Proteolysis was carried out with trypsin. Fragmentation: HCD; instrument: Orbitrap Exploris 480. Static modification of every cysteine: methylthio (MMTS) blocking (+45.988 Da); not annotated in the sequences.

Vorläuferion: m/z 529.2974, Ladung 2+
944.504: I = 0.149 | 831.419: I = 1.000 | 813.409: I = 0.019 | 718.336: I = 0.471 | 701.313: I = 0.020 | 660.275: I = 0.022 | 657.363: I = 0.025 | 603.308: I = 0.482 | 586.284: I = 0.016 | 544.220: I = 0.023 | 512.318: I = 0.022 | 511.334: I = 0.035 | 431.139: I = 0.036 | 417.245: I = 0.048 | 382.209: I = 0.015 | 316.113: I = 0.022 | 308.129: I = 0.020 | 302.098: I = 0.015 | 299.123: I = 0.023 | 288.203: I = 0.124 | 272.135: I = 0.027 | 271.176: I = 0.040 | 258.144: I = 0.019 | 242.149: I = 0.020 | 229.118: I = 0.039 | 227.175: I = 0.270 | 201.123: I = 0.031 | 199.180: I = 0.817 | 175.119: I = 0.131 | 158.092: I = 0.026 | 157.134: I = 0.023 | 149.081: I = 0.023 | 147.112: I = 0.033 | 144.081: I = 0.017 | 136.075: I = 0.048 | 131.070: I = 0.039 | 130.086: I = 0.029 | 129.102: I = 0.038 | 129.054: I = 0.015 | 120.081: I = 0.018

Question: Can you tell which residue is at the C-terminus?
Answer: Arginine, symbol R.

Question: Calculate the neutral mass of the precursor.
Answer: 1056.580 Da [(m/z − 1.00728) × 2].

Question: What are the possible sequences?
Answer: IIIDGEEIR (confident)

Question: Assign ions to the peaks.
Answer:
* 831.419 = y7
* 199.180 = a2
* 603.308 = y5
* 718.336 = y6
* 227.175 = b2
* 944.504 = y8
* 175.119 = y1
* 288.203 = y2
* 417.245 = y3
* 271.176 = y2-NH3
* 229.118 = internal ID
* 431.139 = internal DGEE
* 201.123 = internal ID-CO
* 158.092 = y1-NH3
* 316.113 = internal GEE
* 701.313 = y6-NH3
* 813.409 = y7-H2O
* 586.284 = y5-NH3
* 302.098 = internal DGE

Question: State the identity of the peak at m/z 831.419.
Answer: Peak at m/z 831.419, assigned y7: the last 7 residues (IDGEEIR), charge 1+.

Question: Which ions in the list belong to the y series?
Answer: y1, y2, y3, y5, y6, y7 and y8.

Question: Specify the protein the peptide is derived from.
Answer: PORR domain-containing protein (AXG93_3242s1520, A0A176WHH0), residues 272 to 280 (other genes whose proteins hold it: 1).